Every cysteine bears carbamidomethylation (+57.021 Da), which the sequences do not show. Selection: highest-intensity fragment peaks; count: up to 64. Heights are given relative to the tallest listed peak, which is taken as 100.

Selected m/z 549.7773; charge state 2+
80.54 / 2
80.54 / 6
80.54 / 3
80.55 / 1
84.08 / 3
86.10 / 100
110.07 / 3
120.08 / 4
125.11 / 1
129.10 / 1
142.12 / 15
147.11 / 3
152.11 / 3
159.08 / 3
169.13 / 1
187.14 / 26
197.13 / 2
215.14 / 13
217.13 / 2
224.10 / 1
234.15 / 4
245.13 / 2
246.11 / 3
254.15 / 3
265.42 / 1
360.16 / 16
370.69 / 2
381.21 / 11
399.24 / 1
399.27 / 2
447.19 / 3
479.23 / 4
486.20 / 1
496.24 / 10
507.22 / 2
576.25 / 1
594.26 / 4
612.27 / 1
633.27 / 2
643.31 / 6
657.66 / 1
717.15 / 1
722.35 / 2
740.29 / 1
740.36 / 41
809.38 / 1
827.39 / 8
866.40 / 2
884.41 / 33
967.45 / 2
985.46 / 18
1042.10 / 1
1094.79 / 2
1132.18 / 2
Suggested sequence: ITGSPFDFSK, probability 99%
Elemental formula: C51H75N11O16
Calculated monoisotopic mass: 1097.5393 Da
Precursor error: +0.7 ppm
Share of listed intensity explained: 85%
Source protein: Rab GDP dissociation inhibitor (G4VC25)
Protein positions: 429-438
Taxon: Schistosoma mansoni
Measured neutral mass: 1097.540 Da
Order taken from the database: none
Fragment matches: 147.11 -> y1, 234.15 -> y2, 381.21 -> y3, 496.24 -> y4, 643.31 -> y5, 740.36 -> y6, 370.69 -> y6 2+, 827.39 -> y7, 884.41 -> y8, 985.46 -> y9, 215.14 -> b2, 129.10 -> y1-H2O, 722.35 -> y6-H2O, 809.38 -> y7-H2O, 866.40 -> y8-H2O, 967.45 -> y9-H2O, 197.13 -> b2-H2O, 254.15 -> b3-H2O, 187.14 -> a2, 159.08 -> int. TG, 217.13 -> int. PF-CO, 245.13 -> int. PF, 246.11 -> int. TGS, 360.16 -> int. PFD, 447.19 -> int. SPFD, 507.22 -> int. PFDF, 594.26 -> int. PFDFS, 84.08 -> Imm-K-NH3, 86.10 -> Imm-L/I, 120.08 -> Imm-F

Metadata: In terms of species, the sample is from Schistosoma mansoni. Sample details: material: esophageal fragment; time: adult, 45 days after mouse infection. enzyme=trypsin.